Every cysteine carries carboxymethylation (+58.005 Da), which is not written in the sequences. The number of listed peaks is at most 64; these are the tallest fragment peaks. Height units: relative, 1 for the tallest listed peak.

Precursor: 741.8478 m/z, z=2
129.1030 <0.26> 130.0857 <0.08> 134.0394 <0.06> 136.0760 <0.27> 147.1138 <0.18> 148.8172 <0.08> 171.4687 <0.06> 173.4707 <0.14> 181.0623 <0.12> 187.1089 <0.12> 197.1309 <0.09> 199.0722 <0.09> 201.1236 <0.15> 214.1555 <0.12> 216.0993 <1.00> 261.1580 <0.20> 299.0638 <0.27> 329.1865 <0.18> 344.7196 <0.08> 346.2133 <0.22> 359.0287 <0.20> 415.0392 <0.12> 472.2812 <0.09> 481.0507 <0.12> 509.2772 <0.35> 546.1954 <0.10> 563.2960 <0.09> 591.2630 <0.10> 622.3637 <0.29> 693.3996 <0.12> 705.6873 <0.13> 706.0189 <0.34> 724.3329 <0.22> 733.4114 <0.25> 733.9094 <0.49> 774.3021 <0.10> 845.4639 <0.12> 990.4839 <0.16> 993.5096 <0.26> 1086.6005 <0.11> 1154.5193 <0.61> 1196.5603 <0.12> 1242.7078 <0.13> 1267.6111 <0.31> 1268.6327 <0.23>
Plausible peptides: {"SQICDNAALYAQK": "very high"}
Chemical formula: C62H99N17O23S | Precursor mass error: -0.7 ppm | Share of listed intensity explained: 47% | Cleavages seen: 8 of 12 | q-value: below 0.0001 | Precursor neutral mass: 1481.681 Da
Matched peaks: b2+ (216.0993); y10+ (1154.5193); y4+ (509.2772); y11+ (1267.6111); y5+ (622.3637); imm. Y (136.0760); y9+ (993.5096); y1-H2O+ (129.1030); y3+ (346.2133); b3+ (329.1865); y1+ (147.1138); y6+ (693.3996); b2-NH3+ (199.0722); y1-NH3+ (130.0857)

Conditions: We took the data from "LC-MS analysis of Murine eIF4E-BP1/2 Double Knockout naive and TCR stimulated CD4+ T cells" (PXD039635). In terms of species, the sample is from Mus musculus. Sample details: material: CD4+ T cells. The protein sample was treated with trypsin for digestion. Tandem mass spectra were obtained on Orbitrap Fusion.